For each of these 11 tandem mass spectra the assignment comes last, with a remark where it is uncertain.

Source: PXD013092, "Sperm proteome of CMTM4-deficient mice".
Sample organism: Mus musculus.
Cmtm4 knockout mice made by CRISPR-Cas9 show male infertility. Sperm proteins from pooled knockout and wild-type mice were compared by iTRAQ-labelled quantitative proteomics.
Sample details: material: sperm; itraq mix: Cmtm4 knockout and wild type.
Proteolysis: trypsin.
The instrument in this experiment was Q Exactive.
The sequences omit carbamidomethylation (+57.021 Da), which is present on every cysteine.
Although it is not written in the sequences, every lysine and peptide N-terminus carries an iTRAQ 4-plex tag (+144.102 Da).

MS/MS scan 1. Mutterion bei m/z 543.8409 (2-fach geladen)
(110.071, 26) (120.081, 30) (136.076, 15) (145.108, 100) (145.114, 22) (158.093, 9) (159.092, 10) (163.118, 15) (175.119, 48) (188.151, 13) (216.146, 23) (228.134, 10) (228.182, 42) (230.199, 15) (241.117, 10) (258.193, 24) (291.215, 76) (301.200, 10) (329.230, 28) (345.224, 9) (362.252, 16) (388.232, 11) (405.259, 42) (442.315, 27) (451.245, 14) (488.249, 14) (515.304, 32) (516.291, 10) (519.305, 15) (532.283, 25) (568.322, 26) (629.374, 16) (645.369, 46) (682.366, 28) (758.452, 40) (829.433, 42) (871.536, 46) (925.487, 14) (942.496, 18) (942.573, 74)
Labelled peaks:
175.119  y1
532.283  y5
645.369  y6
758.452  y7
871.536  y8
216.146  b1
329.230  b2
442.315  b3
158.093  y1-NH3
188.151  a1
145.108  whole tag
Top candidate: ALLITNAAR (firm)
PTMs: only the fixed ones; Error: -0.6 ppm; Residues whose order the peaks leave open: T5-A8

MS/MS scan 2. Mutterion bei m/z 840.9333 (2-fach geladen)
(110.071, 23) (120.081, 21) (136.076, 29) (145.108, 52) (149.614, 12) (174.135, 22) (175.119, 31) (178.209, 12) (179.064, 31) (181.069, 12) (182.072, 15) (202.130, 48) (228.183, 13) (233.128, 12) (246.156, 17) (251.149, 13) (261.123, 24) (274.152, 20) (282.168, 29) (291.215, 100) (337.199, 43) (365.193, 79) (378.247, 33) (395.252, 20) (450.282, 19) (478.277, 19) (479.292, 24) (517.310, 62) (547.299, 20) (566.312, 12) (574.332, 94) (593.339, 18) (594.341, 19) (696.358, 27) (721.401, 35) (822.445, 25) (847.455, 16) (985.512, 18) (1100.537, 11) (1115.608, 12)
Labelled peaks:
291.215  y1
517.310  y3
574.332  y4
721.401  y5
822.445  y6
985.512  y7
1100.537  y8
282.168  b1
395.252  b2
696.358  b4
110.071  imm(H)
120.081  imm(F)
136.076  imm(Y)
145.108  whole tag
Top candidate: HLWDYTFGPEK (firm)
PTMs: only the fixed ones; Error: -1.8 ppm; Residues whose order the peaks leave open: P9-E10

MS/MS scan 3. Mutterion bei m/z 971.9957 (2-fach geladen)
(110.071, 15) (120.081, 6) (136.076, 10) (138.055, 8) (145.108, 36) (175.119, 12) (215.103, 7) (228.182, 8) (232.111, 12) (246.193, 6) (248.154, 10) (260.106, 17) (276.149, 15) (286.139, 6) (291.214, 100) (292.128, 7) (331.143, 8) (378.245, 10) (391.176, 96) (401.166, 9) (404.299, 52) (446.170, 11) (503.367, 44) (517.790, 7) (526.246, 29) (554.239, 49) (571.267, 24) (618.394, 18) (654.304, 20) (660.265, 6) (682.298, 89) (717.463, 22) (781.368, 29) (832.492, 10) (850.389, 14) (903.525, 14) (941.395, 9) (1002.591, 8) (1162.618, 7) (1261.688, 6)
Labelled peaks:
291.214  y1
404.299  y2
503.367  y3
618.394  y4
717.463  y5
832.492  y6
903.525  y7
1002.591  y8
1162.618  y9
1261.688  y10
276.149  b1
391.176  b2
554.239  b3
682.298  b4
781.368  b5
941.395  b6
248.154  a1
526.246  a3
654.304  a4
215.103  internal DV
232.111  internal VC-CO
260.106  internal VC
286.139  internal VAD
292.128  internal YQ
331.143  internal CVA
401.166  internal ADVD
446.170  internal CVAD
136.076  imm(Y)
145.108  whole tag
Top candidate: MDYQVCVADVDVLK (firm)
PTMs: only the fixed ones; Error: -0.8 ppm; Residues whose order the peaks leave open: none

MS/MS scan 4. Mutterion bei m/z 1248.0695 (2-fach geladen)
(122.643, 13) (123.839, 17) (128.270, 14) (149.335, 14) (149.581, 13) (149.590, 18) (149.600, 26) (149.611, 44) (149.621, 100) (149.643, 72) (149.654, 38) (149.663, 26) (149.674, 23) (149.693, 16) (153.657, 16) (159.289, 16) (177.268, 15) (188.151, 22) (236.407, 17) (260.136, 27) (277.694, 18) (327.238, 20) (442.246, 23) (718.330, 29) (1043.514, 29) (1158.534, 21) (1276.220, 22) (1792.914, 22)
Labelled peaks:
1043.514  y8
1158.534  y9
260.136  b1
718.330  b5
Top candidate: DLCGQSTTQAMDQYTFELSR (tentative)

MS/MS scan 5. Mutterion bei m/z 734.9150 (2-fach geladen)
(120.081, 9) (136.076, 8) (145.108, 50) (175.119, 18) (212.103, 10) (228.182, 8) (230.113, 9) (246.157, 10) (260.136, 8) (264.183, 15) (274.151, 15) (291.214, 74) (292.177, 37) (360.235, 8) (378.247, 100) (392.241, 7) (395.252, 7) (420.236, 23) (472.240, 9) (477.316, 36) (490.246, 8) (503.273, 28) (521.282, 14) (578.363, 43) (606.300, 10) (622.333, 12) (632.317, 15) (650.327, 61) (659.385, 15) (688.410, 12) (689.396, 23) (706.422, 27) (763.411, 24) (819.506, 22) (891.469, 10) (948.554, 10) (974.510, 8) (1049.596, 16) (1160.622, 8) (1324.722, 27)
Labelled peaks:
291.214  y1
378.247  y2
477.316  y3
578.363  y4
706.422  y5
819.506  y6
948.554  y7
1049.596  y8
292.177  b1
420.236  b2
521.282  b3
650.327  b4
763.411  b5
891.469  b6
360.235  y2-H2O
688.410  y5-H2O
689.396  y5-NH3
503.273  b3-H2O
632.317  b4-H2O
974.510  b7-H2O
264.183  a1
392.241  a2
622.333  a4
212.103  internal QT-H2O
230.113  internal QT
472.240  internal QTEI
120.081  imm(F)
145.108  whole tag
Top candidate: FQTEIQTVSK (firm)
PTMs: only the fixed ones; Error: -1.5 ppm; Residues whose order the peaks leave open: none

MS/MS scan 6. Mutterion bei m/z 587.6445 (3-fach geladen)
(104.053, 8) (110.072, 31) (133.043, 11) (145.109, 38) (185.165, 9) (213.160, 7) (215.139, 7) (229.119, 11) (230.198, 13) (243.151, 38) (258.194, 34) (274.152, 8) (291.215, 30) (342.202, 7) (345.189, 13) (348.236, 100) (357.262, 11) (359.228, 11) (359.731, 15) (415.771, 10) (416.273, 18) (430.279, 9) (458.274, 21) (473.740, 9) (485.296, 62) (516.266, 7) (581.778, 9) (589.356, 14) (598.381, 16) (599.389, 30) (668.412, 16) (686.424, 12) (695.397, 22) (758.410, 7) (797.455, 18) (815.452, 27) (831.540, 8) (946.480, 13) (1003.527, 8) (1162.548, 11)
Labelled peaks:
291.215  y1
348.236  y2
485.296  y3
243.151  y3^2+
598.381  y4
758.410  y5
946.480  y7
473.740  y7^2+
1162.548  y9
581.778  y9^2+
258.194  b1
357.262  b2
599.389  b4
686.424  b5
1003.527  b8
668.412  b5-H2O
797.455  b6-H2O
230.198  a1
229.119  internal VE
342.202  internal VEI
104.053  imm(M)
110.072  imm(H)
133.043  imm(C(cam))
145.109  whole tag
Top candidate: LVEISEMGCLHGK (firm)
PTMs: only the fixed ones; Error: -5.0 ppm; Residues whose order the peaks leave open: E3-I4, M7-G8

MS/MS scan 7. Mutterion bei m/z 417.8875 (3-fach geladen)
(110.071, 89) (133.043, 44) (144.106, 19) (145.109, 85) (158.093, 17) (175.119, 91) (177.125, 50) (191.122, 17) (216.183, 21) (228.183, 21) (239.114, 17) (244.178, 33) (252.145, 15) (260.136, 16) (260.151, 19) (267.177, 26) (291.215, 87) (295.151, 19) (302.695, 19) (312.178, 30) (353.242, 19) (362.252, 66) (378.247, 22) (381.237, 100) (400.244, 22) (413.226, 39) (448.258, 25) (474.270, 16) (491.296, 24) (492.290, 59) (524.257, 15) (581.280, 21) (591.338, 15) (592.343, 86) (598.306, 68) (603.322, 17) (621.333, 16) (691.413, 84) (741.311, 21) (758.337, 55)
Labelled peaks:
175.119  y1
312.178  y2
413.226  y3
598.306  y5
758.337  y6
244.178  b1
381.237  b2
191.122  b2^2+
158.093  y1-NH3
295.151  y2-NH3
524.257  y4-NH3
581.280  y5-NH3
741.311  y6-NH3
216.183  a1
353.242  a2
239.114  internal TH
110.071  imm(H)
133.043  imm(C(cam))
145.109  whole tag
Top candidate: VHICGQTHR (firm)
PTMs: only the fixed ones; Error: -1.4 ppm; Residues whose order the peaks leave open: G5-Q6

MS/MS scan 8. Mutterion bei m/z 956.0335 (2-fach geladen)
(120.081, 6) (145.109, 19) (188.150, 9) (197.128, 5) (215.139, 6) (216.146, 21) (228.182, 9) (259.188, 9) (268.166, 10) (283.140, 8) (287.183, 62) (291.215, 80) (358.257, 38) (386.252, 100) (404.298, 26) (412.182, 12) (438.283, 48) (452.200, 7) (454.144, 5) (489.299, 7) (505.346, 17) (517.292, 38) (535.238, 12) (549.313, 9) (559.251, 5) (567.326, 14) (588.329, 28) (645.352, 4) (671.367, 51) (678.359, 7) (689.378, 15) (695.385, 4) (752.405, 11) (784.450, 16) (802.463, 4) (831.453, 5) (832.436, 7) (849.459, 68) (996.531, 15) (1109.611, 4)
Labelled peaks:
291.215  y1
438.283  y2
567.326  y3
695.385  y4
752.405  y5
849.459  y6
996.531  y7
1109.611  y8
216.146  b1
287.183  b2
386.252  b3
517.292  b4
588.329  b5
689.378  b6
802.463  b7
549.313  y3-H2O
678.359  y4-NH3
831.453  y6-H2O
832.436  y6-NH3
671.367  b6-H2O
784.450  b7-H2O
188.150  a1
259.188  a2
358.257  a3
489.299  a4
197.128  internal TL-H2O
215.139  internal TL
283.140  internal PGQ
412.182  internal PGQE
559.251  internal PGQEF
120.081  imm(F)
145.109  whole tag
Top candidate: AAVMATLLFPGQEFK (firm)
PTMs: only the fixed ones; Error: -2.9 ppm; Residues whose order the peaks leave open: none

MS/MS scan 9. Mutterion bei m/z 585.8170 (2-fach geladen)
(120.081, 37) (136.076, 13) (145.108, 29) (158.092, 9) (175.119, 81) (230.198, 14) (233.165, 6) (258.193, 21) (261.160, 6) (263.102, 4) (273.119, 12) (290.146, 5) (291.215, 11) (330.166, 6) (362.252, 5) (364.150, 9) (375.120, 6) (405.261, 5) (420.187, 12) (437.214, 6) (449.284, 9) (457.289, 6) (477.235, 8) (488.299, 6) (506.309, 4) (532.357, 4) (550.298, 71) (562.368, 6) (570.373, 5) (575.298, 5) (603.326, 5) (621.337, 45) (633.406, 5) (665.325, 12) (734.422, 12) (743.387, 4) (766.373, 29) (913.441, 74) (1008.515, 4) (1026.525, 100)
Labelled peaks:
175.119  y1
290.146  y2
437.214  y3
550.298  y4
665.325  y5
766.373  y6
913.441  y7
258.193  b1
405.261  b2
506.309  b3
621.337  b4
734.422  b5
158.092  y1-NH3
273.119  y2-NH3
420.187  y3-NH3
488.299  b3-H2O
603.326  b4-H2O
230.198  a1
233.165  internal LF-CO
261.160  internal LF
263.102  internal FD
330.166  internal TDL
364.150  internal FTD
477.235  internal FTDL
120.081  imm(F)
145.108  whole tag
Top candidate: LFTDLFDR (firm)
PTMs: only the fixed ones; Error: -0.7 ppm; Residues whose order the peaks leave open: none

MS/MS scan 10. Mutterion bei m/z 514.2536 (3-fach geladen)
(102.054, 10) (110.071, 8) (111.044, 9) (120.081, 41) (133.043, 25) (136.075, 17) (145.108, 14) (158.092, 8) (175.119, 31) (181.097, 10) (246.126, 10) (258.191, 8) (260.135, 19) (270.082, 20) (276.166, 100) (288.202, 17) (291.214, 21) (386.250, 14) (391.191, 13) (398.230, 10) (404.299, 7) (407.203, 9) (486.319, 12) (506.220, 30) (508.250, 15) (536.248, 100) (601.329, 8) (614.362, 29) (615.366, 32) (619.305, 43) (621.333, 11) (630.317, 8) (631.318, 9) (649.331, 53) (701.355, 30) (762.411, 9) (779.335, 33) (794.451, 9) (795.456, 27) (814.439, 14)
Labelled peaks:
175.119  y1
276.166  y2
391.191  y3
506.220  y4
619.305  y5
779.335  y6
260.135  b1
407.203  b2
536.248  b3
649.331  b4
762.411  b5
158.092  y1-NH3
631.318  b4-H2O
621.333  a4
508.250  precursor-H2O^3+
102.054  imm(E)
120.081  imm(F)
133.043  imm(C(cam))
145.108  whole tag
Top candidate: DFELLCLDDTR (firm)
PTMs: only the fixed ones; Error: +1.9 ppm; Residues whose order the peaks leave open: none

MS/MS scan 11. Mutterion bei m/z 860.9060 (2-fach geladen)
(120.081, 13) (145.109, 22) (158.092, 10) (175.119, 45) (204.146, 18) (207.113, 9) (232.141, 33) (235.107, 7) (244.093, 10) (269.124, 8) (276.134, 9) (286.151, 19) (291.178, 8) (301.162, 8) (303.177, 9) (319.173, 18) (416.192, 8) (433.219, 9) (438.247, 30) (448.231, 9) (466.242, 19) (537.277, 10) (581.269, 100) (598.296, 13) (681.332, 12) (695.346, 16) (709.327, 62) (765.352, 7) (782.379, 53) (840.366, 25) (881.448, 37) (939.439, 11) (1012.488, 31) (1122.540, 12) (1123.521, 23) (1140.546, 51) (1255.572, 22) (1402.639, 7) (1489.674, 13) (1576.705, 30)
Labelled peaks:
175.119  y1
303.177  y2
537.277  y4
695.346  y6
782.379  y7
881.448  y8
1012.488  y9
1140.546  y10
1255.572  y11
1402.639  y12
1489.674  y13
232.141  b1
319.173  b2
466.242  b3
581.269  b4
709.327  b5
840.366  b6
939.439  b7
158.092  y1-NH3
286.151  y2-NH3
433.219  y3-NH3
765.352  y7-NH3
1122.540  y10-H2O
1123.521  y10-NH3
301.162  b2-H2O
448.231  b3-H2O
204.146  a1
291.178  a2
438.247  a3
681.332  a5
207.113  internal SF-CO
235.107  internal SF
244.093  internal DQ
276.134  internal FQ
120.081  imm(F)
145.109  whole tag
Top candidate: SSFDQMVSGTSFQR (firm)
PTMs: only the fixed ones; Error: -2.0 ppm; Residues whose order the peaks leave open: G9-T10, S11-F12